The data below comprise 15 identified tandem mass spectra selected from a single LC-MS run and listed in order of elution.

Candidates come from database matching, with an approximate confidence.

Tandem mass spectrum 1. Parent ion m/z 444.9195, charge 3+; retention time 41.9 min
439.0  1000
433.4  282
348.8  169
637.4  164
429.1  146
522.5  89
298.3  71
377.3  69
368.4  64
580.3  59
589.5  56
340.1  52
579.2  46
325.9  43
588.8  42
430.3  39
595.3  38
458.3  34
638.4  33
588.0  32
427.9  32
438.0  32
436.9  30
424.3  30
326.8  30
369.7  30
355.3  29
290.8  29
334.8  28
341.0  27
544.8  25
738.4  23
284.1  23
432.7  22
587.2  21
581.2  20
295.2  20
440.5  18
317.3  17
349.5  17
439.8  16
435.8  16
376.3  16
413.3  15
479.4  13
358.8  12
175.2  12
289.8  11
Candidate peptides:
1) (tmt)-GGNHTGFGK(tmt) (near certain, 99%)
Cleavages seen: 5 of 8
Fragment annotation: [(298.3, "b4++"), (348.8, "b5++"), (369.7, "y5++"), (377.3, "b6++"), (429.1, "y6-H2O++"), (433.4, "y2+"), (439.0, "prec-H2O+++"), (458.3, "b3+"), (580.3, "y3+"), (581.2, "y3+ isotope"), (595.3, "b4+"), (637.4, "y4+"), (638.4, "y4+ isotope"), (738.4, "y5+")]

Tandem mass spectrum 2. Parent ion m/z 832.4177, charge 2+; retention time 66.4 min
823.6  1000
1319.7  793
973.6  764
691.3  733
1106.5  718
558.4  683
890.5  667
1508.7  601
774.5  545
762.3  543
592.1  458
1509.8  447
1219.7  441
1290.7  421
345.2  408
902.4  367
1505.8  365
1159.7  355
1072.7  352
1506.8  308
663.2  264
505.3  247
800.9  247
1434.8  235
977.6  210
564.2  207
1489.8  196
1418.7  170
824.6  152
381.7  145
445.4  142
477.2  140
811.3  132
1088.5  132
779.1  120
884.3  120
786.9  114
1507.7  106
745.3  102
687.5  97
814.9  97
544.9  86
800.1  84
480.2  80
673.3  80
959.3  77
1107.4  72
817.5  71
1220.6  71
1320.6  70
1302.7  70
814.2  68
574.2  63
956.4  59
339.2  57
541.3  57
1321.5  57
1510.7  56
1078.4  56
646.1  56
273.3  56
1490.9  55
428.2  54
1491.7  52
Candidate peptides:
1) (tmt)-DC(cam)SVAQSELAQAR (near certain, 99%)
Cleavages seen: 12 of 12
Fragment annotation: [(345.2, "b1+"), (428.2, "y4-NH3+"), (445.4, "y4+"), (477.2, "a2+"), (505.3, "b2+"), (541.3, "y5-NH3+"), (558.4, "y5+"), (574.2, "b3-H2O+"), (673.3, "b4-H2O+"), (687.5, "y6+"), (691.3, "b4+"), (762.3, "b5+"), (774.5, "y7+"), (823.6, "prec-H2O++"), (890.5, "b6+"), (902.4, "y8+"), (973.6, "y9+"), (977.6, "b7+"), (1072.7, "y10+"), (1088.5, "b8-H2O+"), (1106.5, "b8+"), (1107.4, "b8+ isotope"), (1159.7, "y11+"), (1219.7, "b9+"), (1220.6, "b9+ isotope"), (1290.7, "b10+"), (1302.7, "y12-NH3+"), (1319.7, "y12+"), (1320.6, "y12+ isotope"), (1418.7, "b11+"), (1489.8, "b12+"), (1490.9, "b12+ isotope")]

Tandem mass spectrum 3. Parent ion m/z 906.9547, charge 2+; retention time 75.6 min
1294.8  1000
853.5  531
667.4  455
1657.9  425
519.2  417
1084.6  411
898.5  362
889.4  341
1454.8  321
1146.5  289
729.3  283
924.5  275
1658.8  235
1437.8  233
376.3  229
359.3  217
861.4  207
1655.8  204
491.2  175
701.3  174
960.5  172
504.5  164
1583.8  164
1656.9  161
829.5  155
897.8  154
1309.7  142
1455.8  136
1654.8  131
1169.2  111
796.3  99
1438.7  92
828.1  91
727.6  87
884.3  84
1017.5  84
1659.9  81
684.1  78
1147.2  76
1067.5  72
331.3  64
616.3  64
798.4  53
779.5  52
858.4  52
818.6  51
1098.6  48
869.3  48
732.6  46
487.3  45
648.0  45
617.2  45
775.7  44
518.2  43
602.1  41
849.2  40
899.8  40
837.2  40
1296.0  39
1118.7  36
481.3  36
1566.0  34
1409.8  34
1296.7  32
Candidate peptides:
1) (tmt)-EC(cam)PIC(cam)AGEYQK(tmt) (near certain, 99%)
Cleavages seen: 10 of 10
Fragment annotation: [(331.3, "a1+"), (359.3, "b1+"), (376.3, "y1+"), (487.3, "y2-NH3+"), (491.2, "a2+"), (504.5, "y2+"), (519.2, "b2+"), (616.3, "b3+"), (648.0, "y9++"), (667.4, "y3+"), (701.3, "a4+"), (729.3, "b4+"), (779.5, "y4-NH3+"), (796.3, "y4+"), (853.5, "y5+"), (861.4, "a5+"), (889.4, "b5+"), (897.8, "prec-H2O++"), (924.5, "y6+"), (960.5, "b6+"), (1017.5, "b7+"), (1067.5, "y7-NH3+"), (1084.6, "y7+"), (1118.7, "a8+"), (1146.5, "b8+"), (1294.8, "y9+"), (1296.0, "y9+ isotope"), (1309.7, "b9+"), (1409.8, "a10+"), (1437.8, "b10+ or y10-NH3+"), (1454.8, "y10+"), (1455.8, "y10+ isotope")]

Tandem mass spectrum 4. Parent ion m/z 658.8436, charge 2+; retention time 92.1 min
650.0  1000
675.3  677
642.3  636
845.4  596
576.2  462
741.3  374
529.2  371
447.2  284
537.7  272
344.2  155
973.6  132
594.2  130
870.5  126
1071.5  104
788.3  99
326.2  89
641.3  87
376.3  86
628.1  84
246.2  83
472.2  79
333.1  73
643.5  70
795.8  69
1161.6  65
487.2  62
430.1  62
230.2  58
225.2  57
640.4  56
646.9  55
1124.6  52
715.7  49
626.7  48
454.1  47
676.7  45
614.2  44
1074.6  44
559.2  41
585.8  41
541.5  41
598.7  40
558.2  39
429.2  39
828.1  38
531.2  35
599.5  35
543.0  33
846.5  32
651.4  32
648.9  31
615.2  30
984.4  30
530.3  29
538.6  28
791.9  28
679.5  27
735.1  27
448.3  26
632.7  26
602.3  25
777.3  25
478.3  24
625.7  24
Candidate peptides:
1) (ac)-SITQGIVENSAR (near certain, 99%)
Cleavages seen: 10 of 11
Fragment annotation: [(225.2, "b2-H2O+"), (246.2, "y2+"), (326.2, "b3-H2O+"), (333.1, "y3+"), (344.2, "b3+"), (429.2, "y4-H2O+"), (430.1, "y4-NH3+"), (447.2, "y4+"), (448.3, "y4+ isotope"), (454.1, "b4-H2O+"), (472.2, "b4+"), (487.2, "y9++"), (529.2, "b5+"), (530.3, "b5+ isotope"), (537.7, "y10++"), (558.2, "y5-H2O+"), (559.2, "y5-NH3+"), (576.2, "y5+"), (594.2, "y11++"), (642.3, "b6+"), (650.0, "prec-H2O++"), (675.3, "y6+"), (741.3, "b7+"), (788.3, "y7+"), (845.4, "y8+"), (846.5, "y8+ isotope"), (870.5, "b8+"), (973.6, "y9+"), (984.4, "b9+"), (1071.5, "b10+"), (1074.6, "y10+"), (1124.6, "b11-H2O+")]

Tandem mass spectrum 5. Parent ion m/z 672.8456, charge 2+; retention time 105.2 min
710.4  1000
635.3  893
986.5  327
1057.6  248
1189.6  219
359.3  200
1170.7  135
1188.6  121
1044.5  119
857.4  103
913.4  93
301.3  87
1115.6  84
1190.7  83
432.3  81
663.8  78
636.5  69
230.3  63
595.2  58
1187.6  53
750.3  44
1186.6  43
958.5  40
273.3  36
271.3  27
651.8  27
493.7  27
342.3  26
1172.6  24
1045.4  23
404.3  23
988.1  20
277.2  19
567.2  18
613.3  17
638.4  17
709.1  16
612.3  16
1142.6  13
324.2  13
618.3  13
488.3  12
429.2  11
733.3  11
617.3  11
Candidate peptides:
1) (tmt)-AMYDFEALR (near certain, 99%)
Cleavages seen: 8 of 8
Fragment annotation: [(271.3, "y2-NH3+"), (273.3, "a1+"), (301.3, "b1+"), (342.3, "y3-NH3+"), (359.3, "y3+"), (404.3, "a2+"), (432.3, "b2+"), (595.2, "b3+"), (635.3, "y5+"), (663.8, "prec-H2O++"), (710.4, "b4+"), (750.3, "y6+"), (857.4, "b5+"), (913.4, "y7+"), (958.5, "a6+"), (986.5, "b6+"), (1044.5, "y8+"), (1045.4, "y8+ isotope"), (1057.6, "b7+"), (1170.7, "b8+")]

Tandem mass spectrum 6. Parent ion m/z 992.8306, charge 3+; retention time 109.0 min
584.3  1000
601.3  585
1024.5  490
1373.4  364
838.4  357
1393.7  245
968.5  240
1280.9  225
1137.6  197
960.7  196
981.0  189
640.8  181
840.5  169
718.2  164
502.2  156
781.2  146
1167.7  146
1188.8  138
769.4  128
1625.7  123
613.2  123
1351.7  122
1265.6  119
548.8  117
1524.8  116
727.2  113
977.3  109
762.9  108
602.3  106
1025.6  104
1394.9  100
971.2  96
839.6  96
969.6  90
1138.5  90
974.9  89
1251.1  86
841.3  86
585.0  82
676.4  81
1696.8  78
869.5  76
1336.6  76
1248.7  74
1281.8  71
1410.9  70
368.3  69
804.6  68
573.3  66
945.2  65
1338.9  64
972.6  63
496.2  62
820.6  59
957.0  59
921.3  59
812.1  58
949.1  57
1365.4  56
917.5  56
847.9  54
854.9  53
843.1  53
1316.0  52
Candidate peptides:
1) (tmt)-ASNVPAAQQAIATMGAQLGEGPAHEDGR (near certain, 99%)
Cleavages seen: 22 of 27
Fragment annotation: [(502.2, "b3+"), (548.8, "b9++"), (573.3, "a4+"), (584.3, "b4-NH3+ or b10++"), (601.3, "b4+"), (602.3, "b4+ isotope"), (613.2, "y5+"), (640.8, "b11++"), (676.4, "b12++"), (762.9, "y15++"), (769.4, "b6+"), (781.2, "y7+"), (804.6, "y16-H2O++"), (812.1, "b15-H2O++"), (838.4, "y8+"), (839.6, "y8+ isotope"), (840.5, "b7+"), (841.3, "b7+ isotope"), (968.5, "b8+"), (969.6, "b8+ isotope"), (977.3, "b18++"), (1024.5, "y10+"), (1025.6, "y10+ isotope"), (1137.6, "y11+"), (1138.5, "y11+ isotope"), (1167.7, "b10+"), (1188.8, "y24++"), (1251.1, "b24++"), (1265.6, "y12+"), (1280.9, "b11+"), (1281.8, "b11+ isotope"), (1316.0, "b25++"), (1336.6, "y13+"), (1338.9, "y27++"), (1351.7, "b12+"), (1373.4, "b26++"), (1393.7, "y14+"), (1394.9, "y14+ isotope"), (1524.8, "y15+"), (1625.7, "y16+"), (1696.8, "y17+")]

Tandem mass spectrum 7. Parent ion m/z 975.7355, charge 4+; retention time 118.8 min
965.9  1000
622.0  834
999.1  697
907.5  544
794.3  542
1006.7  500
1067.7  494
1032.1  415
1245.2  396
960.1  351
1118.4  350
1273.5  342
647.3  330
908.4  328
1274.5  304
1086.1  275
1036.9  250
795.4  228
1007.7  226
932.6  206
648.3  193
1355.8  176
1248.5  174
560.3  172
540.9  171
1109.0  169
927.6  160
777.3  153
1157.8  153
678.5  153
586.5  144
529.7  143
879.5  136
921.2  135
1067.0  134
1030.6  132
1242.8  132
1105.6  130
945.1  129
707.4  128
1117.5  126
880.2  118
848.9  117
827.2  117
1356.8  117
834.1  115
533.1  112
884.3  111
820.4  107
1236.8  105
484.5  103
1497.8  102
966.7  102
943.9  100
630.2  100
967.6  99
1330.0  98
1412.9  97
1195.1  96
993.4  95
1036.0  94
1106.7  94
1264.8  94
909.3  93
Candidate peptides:
1) (tmt)-TTQPGIAC(cam)LALGPDQHTAATGGM(ox)DGQVVLFNTEQR (very likely, 90%)
Cleavages seen: 13 of 34
Fragment annotation: [(533.1, "y4+"), (560.3, "b3+"), (622.0, "b10++"), (647.3, "y5+"), (777.3, "y6-NH3+ or y13++"), (794.3, "y6+"), (795.4, "y6+ isotope"), (834.1, "y15++"), (907.5, "y7+"), (908.4, "y7+ isotope"), (1006.7, "y8+"), (1007.7, "y8+ isotope"), (1067.0, "b19++"), (1105.6, "y9+"), (1106.7, "y9+ isotope"), (1117.5, "b20++"), (1242.8, "b10+"), (1248.5, "b23++"), (1273.5, "y24++"), (1330.0, "y25++"), (1355.8, "b11+"), (1356.8, "b11+ isotope"), (1412.9, "b12+")]

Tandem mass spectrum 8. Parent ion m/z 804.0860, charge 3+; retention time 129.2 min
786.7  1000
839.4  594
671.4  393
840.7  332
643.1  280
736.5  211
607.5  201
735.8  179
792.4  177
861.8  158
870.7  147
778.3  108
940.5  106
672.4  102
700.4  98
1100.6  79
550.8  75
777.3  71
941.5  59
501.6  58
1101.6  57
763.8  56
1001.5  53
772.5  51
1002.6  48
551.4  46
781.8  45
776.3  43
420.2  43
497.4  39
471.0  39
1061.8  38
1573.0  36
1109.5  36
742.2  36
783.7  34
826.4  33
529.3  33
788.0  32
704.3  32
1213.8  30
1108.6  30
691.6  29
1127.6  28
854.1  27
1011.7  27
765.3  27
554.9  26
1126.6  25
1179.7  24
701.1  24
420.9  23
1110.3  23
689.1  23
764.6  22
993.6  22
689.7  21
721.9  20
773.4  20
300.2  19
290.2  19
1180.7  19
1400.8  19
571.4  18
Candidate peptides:
1) (tmt)-LWC(cam)SPGAVLADATPAPGQVDR (near certain, 99%)
Cleavages seen: 11 of 20
Fragment annotation: [(290.2, "y2+"), (497.4, "y10-H2O++"), (529.3, "b2+"), (554.9, "y11-H2O++"), (607.5, "b9++"), (643.1, "b10++"), (671.4, "y6+"), (672.4, "y6+ isotope"), (700.4, "b11++"), (735.8, "b12++"), (776.3, "b4+"), (786.7, "b13++"), (839.4, "y8+"), (861.8, "y18++ or b15-H2O++"), (870.7, "b15++"), (940.5, "y9+"), (1001.5, "b7+"), (1100.6, "b8+"), (1101.6, "b8+ isotope"), (1108.6, "y11-H2O+"), (1126.6, "y11+"), (1213.8, "b9+")]

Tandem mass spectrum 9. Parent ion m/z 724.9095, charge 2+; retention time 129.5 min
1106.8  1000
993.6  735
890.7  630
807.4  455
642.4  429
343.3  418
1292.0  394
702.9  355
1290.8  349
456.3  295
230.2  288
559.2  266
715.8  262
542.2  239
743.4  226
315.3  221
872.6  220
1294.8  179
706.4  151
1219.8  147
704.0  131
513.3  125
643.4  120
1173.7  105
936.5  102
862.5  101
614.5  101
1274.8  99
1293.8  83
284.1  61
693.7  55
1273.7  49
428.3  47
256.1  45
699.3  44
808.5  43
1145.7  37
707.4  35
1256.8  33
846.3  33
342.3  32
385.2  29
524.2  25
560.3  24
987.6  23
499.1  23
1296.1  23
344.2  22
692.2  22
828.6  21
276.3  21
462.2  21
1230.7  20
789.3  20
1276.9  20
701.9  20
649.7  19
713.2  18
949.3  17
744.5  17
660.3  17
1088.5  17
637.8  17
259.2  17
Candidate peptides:
1) (tmt)-ILGETFPWTR (near certain, 99%)
Cleavages seen: 9 of 9
Fragment annotation: [(276.3, "y2+"), (315.3, "a1+"), (343.3, "b1+"), (428.3, "a2+"), (456.3, "b2+"), (462.2, "y3+"), (513.3, "b3+"), (542.2, "y4-NH3+"), (559.2, "y4+"), (560.3, "y4+ isotope"), (614.5, "a4+"), (642.4, "b4+"), (643.4, "b4+ isotope"), (706.4, "y5+"), (707.4, "y5+ isotope"), (715.8, "prec-H2O++"), (743.4, "b5+"), (744.5, "b5+ isotope"), (807.4, "y6+"), (808.5, "y6+ isotope"), (862.5, "a6+"), (872.6, "b6-H2O+"), (890.7, "b6+"), (936.5, "y7+"), (987.6, "b7+"), (993.6, "y8+"), (1088.5, "y9-H2O+"), (1106.8, "y9+"), (1145.7, "a8+"), (1173.7, "b8+"), (1256.8, "b9-H2O+"), (1274.8, "b9+")]

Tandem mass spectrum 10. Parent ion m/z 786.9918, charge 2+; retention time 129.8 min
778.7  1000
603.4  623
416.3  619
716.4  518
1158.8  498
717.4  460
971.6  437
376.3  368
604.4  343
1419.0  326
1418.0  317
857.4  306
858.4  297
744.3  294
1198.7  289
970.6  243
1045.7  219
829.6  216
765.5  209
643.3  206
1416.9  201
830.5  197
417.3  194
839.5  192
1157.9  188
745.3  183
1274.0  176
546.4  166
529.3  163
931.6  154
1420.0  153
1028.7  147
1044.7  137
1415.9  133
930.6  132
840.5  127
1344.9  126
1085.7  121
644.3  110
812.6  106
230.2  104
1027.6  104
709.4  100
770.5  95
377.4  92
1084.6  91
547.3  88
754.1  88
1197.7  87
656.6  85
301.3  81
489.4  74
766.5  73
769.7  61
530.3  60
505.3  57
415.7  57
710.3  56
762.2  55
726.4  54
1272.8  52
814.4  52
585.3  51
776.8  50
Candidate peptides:
1) (tmt)-ADLNTILGGIK(tmt) (near certain, 99%)
Cleavages seen: 10 of 10
Fragment annotation: [(301.3, "b1+"), (376.3, "y1+"), (377.4, "y1+ isotope"), (415.7, "y6++"), (416.3, "b2+"), (417.3, "b2+ isotope"), (489.4, "y2+"), (529.3, "b3+"), (530.3, "b3+ isotope"), (546.4, "y3+"), (585.3, "y4-H2O+"), (603.4, "y4+"), (643.3, "b4+"), (644.3, "b4+ isotope"), (716.4, "y5+"), (726.4, "b5-H2O+"), (744.3, "b5+"), (745.3, "b5+ isotope"), (812.6, "y6-NH3+"), (829.6, "y6+"), (839.5, "b6-H2O+"), (857.4, "b6+"), (930.6, "y7+"), (970.6, "b7+"), (1027.6, "b8+"), (1044.7, "y8+"), (1084.6, "b9+"), (1157.9, "y9+"), (1197.7, "b10+"), (1272.8, "y10+")]

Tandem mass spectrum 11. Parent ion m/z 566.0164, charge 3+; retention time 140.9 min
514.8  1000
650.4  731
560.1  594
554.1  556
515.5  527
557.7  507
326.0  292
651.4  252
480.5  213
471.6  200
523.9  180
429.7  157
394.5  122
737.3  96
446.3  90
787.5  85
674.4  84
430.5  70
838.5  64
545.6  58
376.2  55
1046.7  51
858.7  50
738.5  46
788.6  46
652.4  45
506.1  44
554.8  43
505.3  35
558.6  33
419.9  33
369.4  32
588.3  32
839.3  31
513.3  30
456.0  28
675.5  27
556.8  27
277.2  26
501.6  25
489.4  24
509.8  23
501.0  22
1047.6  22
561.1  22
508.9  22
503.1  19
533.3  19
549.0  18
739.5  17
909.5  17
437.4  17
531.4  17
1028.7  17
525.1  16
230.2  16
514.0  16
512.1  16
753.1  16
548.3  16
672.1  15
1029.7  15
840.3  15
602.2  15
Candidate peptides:
1) (tmt)-ALFLIATSPPPALR (near certain, 99%)
Cleavages seen: 6 of 13
Fragment annotation: [(277.2, "y5++"), (326.0, "y6++"), (369.4, "y7++"), (394.5, "b5++"), (419.9, "y8++"), (429.7, "b6++"), (446.3, "y9-H2O++"), (471.6, "b7-H2O++"), (480.5, "b7++"), (514.8, "b8-H2O++"), (523.9, "b8++"), (560.1, "prec-H2O+++"), (650.4, "y6+"), (651.4, "y6+ isotope"), (674.4, "b4+"), (675.5, "b4+ isotope"), (737.3, "y7+"), (787.5, "b5+"), (788.6, "b5+ isotope"), (838.5, "y8+"), (858.7, "b6+"), (909.5, "y9+"), (1046.7, "b8+"), (1047.6, "b8+ isotope")]

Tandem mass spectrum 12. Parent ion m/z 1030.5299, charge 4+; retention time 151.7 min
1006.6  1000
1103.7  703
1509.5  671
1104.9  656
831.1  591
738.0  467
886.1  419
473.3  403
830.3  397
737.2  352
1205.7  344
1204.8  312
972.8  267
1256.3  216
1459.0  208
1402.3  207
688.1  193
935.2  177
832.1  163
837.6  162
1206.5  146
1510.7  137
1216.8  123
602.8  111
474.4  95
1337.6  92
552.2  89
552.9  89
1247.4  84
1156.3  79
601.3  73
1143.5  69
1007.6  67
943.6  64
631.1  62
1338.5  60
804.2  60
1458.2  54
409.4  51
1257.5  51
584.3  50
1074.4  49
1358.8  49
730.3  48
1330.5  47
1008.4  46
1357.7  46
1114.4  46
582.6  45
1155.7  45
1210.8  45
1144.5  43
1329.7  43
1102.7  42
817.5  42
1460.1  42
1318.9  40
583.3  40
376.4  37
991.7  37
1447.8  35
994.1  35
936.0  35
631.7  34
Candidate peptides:
1) (tmt)-DK(tmt)DPYSPIVWPETC(cam)YVTYELTPFEEQPK(tmt) (near certain, 99%)
Cleavages seen: 14 of 27
Fragment annotation: [(376.4, "y1+"), (409.4, "b3++"), (473.3, "y2+"), (474.4, "y2+ isotope"), (552.2, "y7++"), (601.3, "y3+"), (602.8, "y8++"), (688.1, "b8++"), (730.3, "y4+"), (817.5, "b3+"), (830.3, "b10++"), (943.6, "b12++"), (994.1, "b13++"), (1006.6, "y6+"), (1007.6, "y6+ isotope"), (1103.7, "y7+"), (1155.7, "b15++"), (1204.8, "y8+"), (1337.6, "b18++"), (1357.7, "b8-NH3+"), (1458.2, "b20++")]

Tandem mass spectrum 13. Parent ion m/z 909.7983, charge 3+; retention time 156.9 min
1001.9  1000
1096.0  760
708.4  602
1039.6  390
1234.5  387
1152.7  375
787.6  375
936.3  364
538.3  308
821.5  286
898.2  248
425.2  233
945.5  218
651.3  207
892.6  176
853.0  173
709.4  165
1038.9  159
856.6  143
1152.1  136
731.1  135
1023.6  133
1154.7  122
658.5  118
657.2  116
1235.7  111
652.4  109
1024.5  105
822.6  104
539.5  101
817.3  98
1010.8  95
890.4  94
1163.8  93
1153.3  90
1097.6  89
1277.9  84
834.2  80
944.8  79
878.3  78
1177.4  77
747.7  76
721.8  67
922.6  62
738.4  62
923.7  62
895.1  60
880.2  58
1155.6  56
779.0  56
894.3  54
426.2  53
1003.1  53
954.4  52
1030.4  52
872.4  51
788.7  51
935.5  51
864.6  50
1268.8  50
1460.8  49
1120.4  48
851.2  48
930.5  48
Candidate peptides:
1) (tmt)-EALDYSPDNPELMTTIGILYSR (near certain, 99%)
Cleavages seen: 11 of 21
Fragment annotation: [(425.2, "y3+"), (426.2, "y3+ isotope"), (538.3, "y4+"), (539.5, "y4+ isotope"), (651.3, "y5+"), (652.4, "y5+ isotope"), (658.5, "b4+"), (708.4, "y6+"), (709.4, "y6+ isotope"), (721.8, "b11-H2O++"), (731.1, "b11++"), (738.4, "y13-H2O++"), (747.7, "y13++"), (787.6, "b12++"), (821.5, "y7+"), (822.6, "y7+ isotope"), (853.0, "b13++ or y15-H2O++"), (890.4, "b6-H2O+"), (894.3, "b14-H2O++"), (922.6, "y8+"), (1010.8, "b16++"), (1023.6, "y9+"), (1024.5, "y9+ isotope"), (1038.9, "b17++"), (1096.0, "b18++"), (1152.1, "b19++"), (1154.7, "y10+"), (1155.6, "y10+ isotope"), (1234.5, "b9+"), (1235.7, "b9+ isotope"), (1460.8, "b11+")]

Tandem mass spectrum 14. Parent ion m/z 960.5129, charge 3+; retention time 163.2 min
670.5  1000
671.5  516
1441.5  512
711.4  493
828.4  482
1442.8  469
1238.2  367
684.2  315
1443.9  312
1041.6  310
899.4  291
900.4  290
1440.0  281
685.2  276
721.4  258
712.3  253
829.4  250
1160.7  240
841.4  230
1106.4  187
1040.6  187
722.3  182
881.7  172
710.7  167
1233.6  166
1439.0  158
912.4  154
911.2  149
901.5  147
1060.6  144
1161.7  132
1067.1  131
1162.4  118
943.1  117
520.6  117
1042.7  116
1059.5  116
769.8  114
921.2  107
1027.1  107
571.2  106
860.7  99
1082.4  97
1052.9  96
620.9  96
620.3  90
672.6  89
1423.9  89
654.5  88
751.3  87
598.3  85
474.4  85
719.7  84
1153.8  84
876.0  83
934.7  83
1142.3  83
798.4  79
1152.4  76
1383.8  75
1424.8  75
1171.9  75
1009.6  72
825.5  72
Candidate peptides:
1) (tmt)-DLLVPLC(cam)PTSLPLATC(cam)APELDAAGR (very likely, 90%)
Cleavages seen: 8 of 24
Fragment annotation: [(670.5, "b4+"), (671.5, "b4+ isotope"), (721.4, "y14++"), (825.5, "b13++"), (828.4, "y8+"), (829.4, "y8+ isotope"), (860.7, "b14++"), (899.4, "y9+"), (911.2, "b15++"), (1040.6, "b7+"), (1059.5, "y10+"), (1160.7, "y11+"), (1161.7, "y11+ isotope"), (1439.0, "b11+")]

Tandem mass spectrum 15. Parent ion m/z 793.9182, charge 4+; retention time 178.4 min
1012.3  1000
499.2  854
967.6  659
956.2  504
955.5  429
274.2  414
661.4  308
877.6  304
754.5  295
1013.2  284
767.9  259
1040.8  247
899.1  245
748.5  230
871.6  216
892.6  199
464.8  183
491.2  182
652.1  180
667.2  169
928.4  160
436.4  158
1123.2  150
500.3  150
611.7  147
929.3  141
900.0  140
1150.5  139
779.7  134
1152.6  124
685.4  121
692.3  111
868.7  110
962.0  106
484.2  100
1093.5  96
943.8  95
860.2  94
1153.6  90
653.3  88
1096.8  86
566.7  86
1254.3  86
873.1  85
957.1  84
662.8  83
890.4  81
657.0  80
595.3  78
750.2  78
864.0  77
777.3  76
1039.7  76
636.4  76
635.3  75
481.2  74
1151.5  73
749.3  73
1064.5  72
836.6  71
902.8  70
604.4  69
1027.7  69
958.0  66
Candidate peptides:
1) (tmt)-FNIGPIGPSAQADLDAILGPQNSPAPGAPAS (very likely, 90%)
Cleavages seen: 13 of 30
Fragment annotation: [(274.2, "y3+"), (481.2, "y6-H2O+"), (491.2, "b2+"), (499.2, "y6+"), (500.3, "y6+ isotope"), (604.4, "b3+"), (661.4, "b4+"), (667.2, "y8+"), (754.5, "y9+"), (871.6, "b6+"), (899.1, "b16++"), (928.4, "b7+"), (955.5, "b17++"), (1012.3, "b18++"), (1040.8, "b19++"), (1093.5, "y12+"), (1150.5, "y13+"), (1151.5, "y13+ isotope")]

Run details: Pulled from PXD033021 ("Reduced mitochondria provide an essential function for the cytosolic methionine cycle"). The sample was obtained from Paratrimastix pyriformis. Recorded for this sample: material: cells; tmt channels: differential centrifugation subcellular fractions (LOPIT). The protease used was trypsin. Acquisition: CID on Orbitrap Fusion. Fragment masses are of low resolution, good to about 0.5 m/z.